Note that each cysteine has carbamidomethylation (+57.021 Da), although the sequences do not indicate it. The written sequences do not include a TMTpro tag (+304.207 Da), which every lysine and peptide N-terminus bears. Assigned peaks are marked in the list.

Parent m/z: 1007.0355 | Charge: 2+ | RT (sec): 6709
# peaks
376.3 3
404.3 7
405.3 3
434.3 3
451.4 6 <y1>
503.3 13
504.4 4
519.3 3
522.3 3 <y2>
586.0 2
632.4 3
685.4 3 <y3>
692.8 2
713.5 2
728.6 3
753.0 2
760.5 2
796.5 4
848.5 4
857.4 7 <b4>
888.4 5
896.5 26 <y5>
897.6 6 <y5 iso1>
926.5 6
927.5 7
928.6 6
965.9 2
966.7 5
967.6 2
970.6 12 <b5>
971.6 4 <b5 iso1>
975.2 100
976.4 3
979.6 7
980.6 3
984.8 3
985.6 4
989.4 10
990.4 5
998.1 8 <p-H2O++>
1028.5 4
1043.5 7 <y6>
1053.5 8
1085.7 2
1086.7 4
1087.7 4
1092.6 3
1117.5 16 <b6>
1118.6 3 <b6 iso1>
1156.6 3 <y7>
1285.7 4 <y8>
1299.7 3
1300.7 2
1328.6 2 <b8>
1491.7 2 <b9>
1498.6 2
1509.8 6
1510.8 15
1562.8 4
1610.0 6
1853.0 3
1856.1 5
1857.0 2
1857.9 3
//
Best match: EFFEIM[Oxidation]PNYAK (high, 99%)
Monoisotopic mass: 2012.0574 Da; Error: -0.5 ppm; Explained intensity: 27%; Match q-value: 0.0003; Protein: Propionyl-CoA carboxylase beta chain, mitochondrial (PCCB, P05166); Residues whose order the peaks leave open: E1-F3, P7-N8

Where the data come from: The sample is from Homo sapiens. Sample conditions: strain: HEK293; material: streptavidin pulldown of cell lysate; extract: biotinylated proteins (BASU proximity labelling, streptavidin enrichment); mixed conditions: ZIKV sfRNA-BoxB or control RNA motif, Zika virus or mock infection. Cleaved with trypsin. Instrument: Q Exactive HF; fragmentation: CID. MS2 resolution: low (0.5 m/z tolerance).